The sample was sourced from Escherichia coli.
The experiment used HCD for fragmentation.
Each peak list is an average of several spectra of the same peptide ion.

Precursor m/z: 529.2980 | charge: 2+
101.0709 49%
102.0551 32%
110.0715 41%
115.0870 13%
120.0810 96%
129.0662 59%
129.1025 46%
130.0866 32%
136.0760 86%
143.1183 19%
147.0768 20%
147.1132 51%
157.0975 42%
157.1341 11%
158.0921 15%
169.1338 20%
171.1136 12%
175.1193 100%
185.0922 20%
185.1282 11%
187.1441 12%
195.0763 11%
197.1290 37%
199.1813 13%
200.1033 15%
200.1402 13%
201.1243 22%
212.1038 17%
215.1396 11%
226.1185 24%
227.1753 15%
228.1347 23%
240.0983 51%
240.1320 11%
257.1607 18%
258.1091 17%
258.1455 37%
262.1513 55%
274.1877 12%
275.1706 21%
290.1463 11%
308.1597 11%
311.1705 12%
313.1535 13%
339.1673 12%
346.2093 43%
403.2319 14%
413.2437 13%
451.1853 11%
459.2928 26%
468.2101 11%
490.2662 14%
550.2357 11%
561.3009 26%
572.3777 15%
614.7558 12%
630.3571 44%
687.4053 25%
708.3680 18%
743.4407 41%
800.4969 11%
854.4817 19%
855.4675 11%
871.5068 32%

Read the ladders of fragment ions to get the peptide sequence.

In neutral form, the 2+ precursor at m/z 529.2980 has a mass of 1056.581 Da.

Beginning at water plus a proton (19.018), read the y ions from the C-terminus:
y1 147.1132: +128.0954 = K
y2 275.1706: +128.0574 = Q
y3 346.2093: +71.0387 = A
y4 459.2928: +113.0835 = L/I
y5 572.3777: +113.0849 = L/I
y6 687.4053: +115.0276 = D
y7 800.4969: +113.0916 = L/I
Remaining mass between the last y ion and MH+: 257.09 = possibly E + Q (order not shown)

Partial sequence: (257.09 Da)LDLLAQK. I and L are not distinguished.

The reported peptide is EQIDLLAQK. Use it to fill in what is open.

EQ accounts for the 257.09 gap (calc. 257.101).
Peptide mass: 1056.582 Da (calculated).

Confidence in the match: 99%
Matched peaks: [(101.0709, "immonium Q"), (102.0551, "a1"), (129.1025, "y1-H2O"), (130.0866, "y1-NH3"), (147.1132, "y1"), (240.0983, "b2-H2O"), (257.1607, "y2-H2O"), (258.1091, "b2"), (258.1455, "y2-NH3"), (275.1706, "y2"), (346.2093, "y3"), (413.2437, "internal DLLA"), (459.2928, "y4"), (468.2101, "b4-H2O"), (572.3777, "y5"), (687.4053, "y6"), (800.4969, "y7")]